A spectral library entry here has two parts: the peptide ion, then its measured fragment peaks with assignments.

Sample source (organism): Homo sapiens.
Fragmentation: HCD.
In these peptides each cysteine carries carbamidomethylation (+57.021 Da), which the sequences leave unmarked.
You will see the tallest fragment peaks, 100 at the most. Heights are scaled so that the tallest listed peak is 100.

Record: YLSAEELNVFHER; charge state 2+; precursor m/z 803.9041
[110.073, 37] (Imm-H)
[120.082, 84] (Imm-F)
[120.089, 5]
[129.103, 41]
[130.067, 19]
[130.087, 4]
[131.083, 4]
[132.082, 4]
[136.077, 53] (Imm-Y)
[147.114, 8]
[157.062, 7]
[159.078, 6]
[159.093, 10]
[171.078, 4]
[173.130, 21]
[175.121, 46] (y1+)
[185.094, 10]
[185.167, 6]
[187.145, 4]
[199.109, 8]
[201.125, 17]
[213.162, 6]
[215.139, 4]
[219.150, 4]
[225.100, 8]
[227.105, 11]
[233.101, 4]
[233.167, 4]
[237.137, 6]
[243.136, 5]
[249.162, 42] (a2+)
[259.094, 5]
[260.143, 5]
[261.160, 4]
[270.127, 5]
[276.173, 5]
[277.156, 8] (b2+)
[288.137, 49]
[288.205, 34]
[292.171, 4]
[304.166, 5] (y2+)
[310.178, 36]
[316.137, 4]
[360.229, 6]
[387.275, 6]
[390.167, 8]
[397.154, 4]
[418.200, 5]
[422.176, 5]
[438.180, 4]
[441.224, 25] (y3+)
[461.157, 4]
[463.134, 5]
[478.774, 5]
[495.655, 4]
[513.556, 5]
[522.268, 5] (y8++)
[536.276, 100]
[542.284, 8]
[588.294, 40] (y4+)
[591.300, 6]
[612.392, 5]
[616.297, 5]
[617.314, 17]
[665.824, 7] (y11++)
[666.332, 8] (y11++ iso1)
[683.345, 8]
[687.360, 22] (y5+)
[688.373, 9]
[722.873, 6]
[744.417, 34]
[762.362, 7]
[784.389, 22] (y6-NH3+)
[785.378, 7]
[795.372, 6] (precursor-NH3++)
[801.408, 48] (y6+)
[832.403, 7]
[885.747, 8]
[886.096, 8]
[891.103, 7]
[899.421, 17]
[914.493, 25] (y7+)
[917.422, 8]
[925.431, 8]
[928.002, 7]
[931.432, 29]
[968.014, 8]
[976.526, 51]
[984.996, 9]
[1013.467, 35]
[1043.545, 32] (y8+)
[1044.535, 8]
[1134.524, 7]
[1172.577, 10] (y9+)
[1173.574, 19]
[1242.566, 6]
[1243.609, 22] (y10+)
[1330.658, 48] (y11+)
[1451.620, 6]
[1452.648, 10]
Match confidence: 0.99